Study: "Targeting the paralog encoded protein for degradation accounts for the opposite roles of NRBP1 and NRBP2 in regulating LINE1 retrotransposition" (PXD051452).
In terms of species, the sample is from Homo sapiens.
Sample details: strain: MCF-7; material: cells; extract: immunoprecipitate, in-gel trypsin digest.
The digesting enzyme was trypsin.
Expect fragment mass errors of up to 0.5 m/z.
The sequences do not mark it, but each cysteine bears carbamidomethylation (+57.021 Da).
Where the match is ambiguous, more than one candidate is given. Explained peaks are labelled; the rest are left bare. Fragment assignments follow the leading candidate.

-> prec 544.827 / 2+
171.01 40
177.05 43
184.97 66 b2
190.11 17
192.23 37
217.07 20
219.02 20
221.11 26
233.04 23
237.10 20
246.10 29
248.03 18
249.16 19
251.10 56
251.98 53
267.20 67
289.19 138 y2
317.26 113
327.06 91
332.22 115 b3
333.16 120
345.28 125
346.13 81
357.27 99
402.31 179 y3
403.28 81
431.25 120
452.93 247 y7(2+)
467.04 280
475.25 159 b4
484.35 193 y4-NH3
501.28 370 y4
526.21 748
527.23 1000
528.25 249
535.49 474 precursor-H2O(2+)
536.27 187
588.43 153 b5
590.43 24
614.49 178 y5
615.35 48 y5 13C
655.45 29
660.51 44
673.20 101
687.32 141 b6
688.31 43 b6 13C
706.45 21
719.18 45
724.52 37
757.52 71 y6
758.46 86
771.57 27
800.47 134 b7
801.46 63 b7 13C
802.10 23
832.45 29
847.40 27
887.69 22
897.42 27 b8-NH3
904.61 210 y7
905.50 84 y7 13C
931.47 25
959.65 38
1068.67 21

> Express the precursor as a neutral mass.
Take the m/z, subtract 1.00728, multiply what remains by 2, and you get 1087.639 Da.

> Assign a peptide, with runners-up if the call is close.
AIFE(me)IVLNR
Certainty: highly likely

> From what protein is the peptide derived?
U5 small nuclear ribonucleoprotein 200 kDa helicase (SNRNP200, O75643), residues 1094 to 1102.

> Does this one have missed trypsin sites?
Count: 0.

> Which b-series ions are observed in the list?
b2, b3, b4, b5, b6 and b7.

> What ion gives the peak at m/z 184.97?
The signal at m/z 184.97 is annotated b2: the first 2 residues (AI), charge 1+.